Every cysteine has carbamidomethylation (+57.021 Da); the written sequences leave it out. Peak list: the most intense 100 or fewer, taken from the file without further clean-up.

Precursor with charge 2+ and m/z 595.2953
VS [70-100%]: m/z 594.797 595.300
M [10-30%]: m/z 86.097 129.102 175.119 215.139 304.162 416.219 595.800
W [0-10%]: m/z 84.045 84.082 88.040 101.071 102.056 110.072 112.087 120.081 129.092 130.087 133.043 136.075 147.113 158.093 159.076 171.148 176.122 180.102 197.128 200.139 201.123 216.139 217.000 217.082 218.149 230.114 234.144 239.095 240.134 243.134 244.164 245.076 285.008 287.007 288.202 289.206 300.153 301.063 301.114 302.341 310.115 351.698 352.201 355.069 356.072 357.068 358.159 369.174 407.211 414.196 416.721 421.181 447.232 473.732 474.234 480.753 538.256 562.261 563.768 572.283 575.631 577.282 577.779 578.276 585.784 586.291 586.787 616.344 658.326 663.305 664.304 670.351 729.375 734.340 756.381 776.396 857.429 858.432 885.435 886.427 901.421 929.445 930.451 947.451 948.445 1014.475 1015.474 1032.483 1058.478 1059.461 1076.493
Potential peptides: {"IEGNITDTNGR": 0.70, "LEGNITDTNGR": 0.30}
Fragment annotation for the first candidate: imm E-H2O 84.045, imm L/I 86.097, imm D 88.040, imm E 102.056, imm R-NH3 112.087, y1-NH3 158.093, y1 175.119, y1 13C 176.122, a2 215.139, b2 243.134, b3 300.153, internal EGN 301.114, b4 414.196, y4 447.232, y5 562.261, p-H2O++ 586.291, y6 663.305, y6 13C 664.304, y7 776.396, y9-H2O 929.445, y9-H2O 13C 930.451, y9 947.451, y10-H2O 1058.478, y10-NH3 1059.461, y10 1076.493

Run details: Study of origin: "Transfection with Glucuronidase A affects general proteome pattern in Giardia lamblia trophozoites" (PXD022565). The material is from Giardia duodenalis assemblage B. Recorded for this sample: strain: WBC6; material: trophozoites; genotype: wild type (untransfected); medium: modified TYI-S-33. The proteins had been digested by trypsin. Tandem mass spectra were obtained on Q Exactive HF by means of HCD fragmentation.